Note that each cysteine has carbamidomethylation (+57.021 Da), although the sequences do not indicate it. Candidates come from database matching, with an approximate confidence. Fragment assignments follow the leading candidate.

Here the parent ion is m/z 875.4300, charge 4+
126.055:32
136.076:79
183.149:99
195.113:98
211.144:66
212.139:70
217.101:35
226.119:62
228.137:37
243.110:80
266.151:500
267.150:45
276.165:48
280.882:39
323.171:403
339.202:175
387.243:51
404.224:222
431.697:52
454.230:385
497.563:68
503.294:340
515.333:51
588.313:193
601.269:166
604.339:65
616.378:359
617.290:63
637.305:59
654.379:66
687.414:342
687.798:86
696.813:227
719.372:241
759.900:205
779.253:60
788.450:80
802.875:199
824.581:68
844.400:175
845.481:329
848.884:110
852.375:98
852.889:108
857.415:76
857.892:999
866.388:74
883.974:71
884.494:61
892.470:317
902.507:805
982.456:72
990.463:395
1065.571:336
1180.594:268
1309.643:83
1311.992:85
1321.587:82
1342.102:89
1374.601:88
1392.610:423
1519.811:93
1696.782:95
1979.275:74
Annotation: 136.08 (Y immonium) | 183.15 (internal PL-CO) | 195.11 (internal PP) | 211.14 (internal PL) | 226.12 (internal PQ) | 228.14 (internal VQ) | 266.15 (internal APP) | 276.17 (y2) | 323.17 (internal PPQ) | 339.20 (internal PLQ) | 404.22 (y3) | 454.23 (internal PLQD) | 503.29 (y4) | 588.31 (internal PPQPPA) | 616.38 (y5) | 617.29 (internal PLQDY) | 687.41 (y6) | 687.80 (b13-H2O 2+) | 696.81 (b13 2+) | 759.90 (y14 2+) | 845.48 (y8) | 848.88 (b16-H2O 2+) | 857.89 (b16 2+) | 884.49 (y9-H2O) | 892.47 (y17 2+) | 902.51 (y9) | 990.46 (b19 2+) | 1065.57 (y10) | 1180.59 (y11) | 1321.59 (b12) | 1374.60 (b13-H2O) | 1392.61 (b13) | 1696.78 (b16-H2O)
Putative peptide: EDTGVHSQTHTQAPPQPPAPLQDYGGTAIVQTR via the M+1 peak (0.90)
Elemental formula: C150H233N45O52
Theoretical neutral mass: 3496.6971 Da
Protein: Protein PRR14L (PRR14L, Q5THK1)
Location: 1780-1812
Organism: Homo sapiens
Measured neutral mass: 3497.691 Da (M+1 peak)

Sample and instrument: Sample: Homo sapiens. Digestion was done with trypsin. Fragmentation by HCD.